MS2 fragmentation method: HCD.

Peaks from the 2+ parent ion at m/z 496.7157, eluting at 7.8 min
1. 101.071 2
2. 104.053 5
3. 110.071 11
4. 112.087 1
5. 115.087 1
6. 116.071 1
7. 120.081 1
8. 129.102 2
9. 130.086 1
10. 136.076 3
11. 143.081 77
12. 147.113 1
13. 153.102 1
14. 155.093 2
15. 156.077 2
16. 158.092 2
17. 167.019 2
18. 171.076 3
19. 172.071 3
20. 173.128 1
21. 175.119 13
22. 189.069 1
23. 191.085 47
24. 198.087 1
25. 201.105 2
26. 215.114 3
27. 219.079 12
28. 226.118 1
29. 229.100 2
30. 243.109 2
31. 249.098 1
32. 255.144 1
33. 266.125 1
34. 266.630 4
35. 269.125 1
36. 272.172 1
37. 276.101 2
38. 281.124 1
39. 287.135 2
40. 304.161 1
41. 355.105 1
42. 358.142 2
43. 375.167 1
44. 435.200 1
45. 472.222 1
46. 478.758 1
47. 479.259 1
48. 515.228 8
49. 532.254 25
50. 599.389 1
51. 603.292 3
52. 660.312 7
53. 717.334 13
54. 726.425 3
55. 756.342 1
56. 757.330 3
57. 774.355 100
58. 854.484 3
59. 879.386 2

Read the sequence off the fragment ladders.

Precursor m/z 496.7157 at 2+ works out to 991.417 Da neutral mass.

y series, C-terminal residue first, counted from water plus a proton (19.018):
y1 175.119: +156.101 = R
y2 304.161: +129.042 = E
y3 435.200: +131.039 = M
y4 532.254: +97.054 = P
y5 603.292: +71.038 = A
y6 660.312: +57.020 = G
y7 717.334: +57.022 = G
y8 774.355: +57.021 = G
Between the last y ion and the whole peptide (MH+): 218.07 = a gap consistent with A + M(+15.99), or M + S

b ions read from the N-terminal end; the starting point is a proton (1.007):
b2 219.079: +218.072 = a gap consistent with A + M(+15.99), or M + S
b3 276.101: +57.022 = G

Reading, N- to C-terminus: <gap 218.072>GGGAPMER (unresolved stretches are given as masses).

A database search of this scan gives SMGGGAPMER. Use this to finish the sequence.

Gap 218.072 -> SM (218.073)
Total: 991.422 Da calculated, 991.417 Da from the precursor.

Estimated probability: 0.99
Peak annotations:
* 175.119 = y1 +R
* 304.161 = y2 +E
* 435.200 = y3 +M
* 532.254 = y4 +P
* 603.292 = y5 +A
* 660.312 = y6 +G
* 717.334 = y7 +G
* 774.355 = y8 +G
* 219.079 = b2 +SM
* 276.101 = b3 +G
* 158.092 = y1-17
* 287.135 = y2-17
* 515.228 = y4-17
* 756.342 = y8-18
* 757.330 = y8-17
* 191.085 = a2
* 172.071 = int(GGG)
* 189.069 = int(MG)
* 201.105 = int(PM-28)
* 226.118 = int(GAP)
* 229.100 = int(PM)
* 243.109 = int(GGGA)
* 358.142 = int(PME)
* 104.053 = M immonium
* 112.087 = R-17 immonium